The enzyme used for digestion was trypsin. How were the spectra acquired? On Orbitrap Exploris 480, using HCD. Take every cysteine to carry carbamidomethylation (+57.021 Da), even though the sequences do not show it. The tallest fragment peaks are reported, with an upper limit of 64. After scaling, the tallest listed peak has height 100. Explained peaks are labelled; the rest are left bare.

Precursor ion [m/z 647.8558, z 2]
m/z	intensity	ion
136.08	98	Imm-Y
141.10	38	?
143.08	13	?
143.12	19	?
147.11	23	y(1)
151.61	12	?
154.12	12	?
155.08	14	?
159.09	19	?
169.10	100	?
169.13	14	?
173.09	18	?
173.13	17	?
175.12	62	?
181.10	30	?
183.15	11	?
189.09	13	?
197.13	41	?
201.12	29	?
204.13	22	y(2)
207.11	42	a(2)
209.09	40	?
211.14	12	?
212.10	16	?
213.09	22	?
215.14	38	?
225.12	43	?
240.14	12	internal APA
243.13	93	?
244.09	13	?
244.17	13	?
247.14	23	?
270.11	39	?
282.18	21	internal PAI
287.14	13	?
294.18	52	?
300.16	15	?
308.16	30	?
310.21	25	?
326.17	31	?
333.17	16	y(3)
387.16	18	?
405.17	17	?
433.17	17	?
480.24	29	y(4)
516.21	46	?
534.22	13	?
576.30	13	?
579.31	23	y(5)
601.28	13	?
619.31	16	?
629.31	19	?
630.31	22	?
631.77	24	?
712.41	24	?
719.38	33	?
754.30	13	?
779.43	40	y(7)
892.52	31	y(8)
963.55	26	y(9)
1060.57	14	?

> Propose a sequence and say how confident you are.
{"YAPAISLVFEGK": 0.99}

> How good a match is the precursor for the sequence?
The theoretical m/z is 647.8557, which gives an error of +0.1 ppm.

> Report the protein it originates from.
6-phosphogluconate dehydrogenase, NAD-binding (Rmet_4431, Q1LEY0), residues 282 to 293.

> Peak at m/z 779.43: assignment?
That peak, m/z 779.43, is y(7): the last 7 residues (SLVFEGK), charge 1+.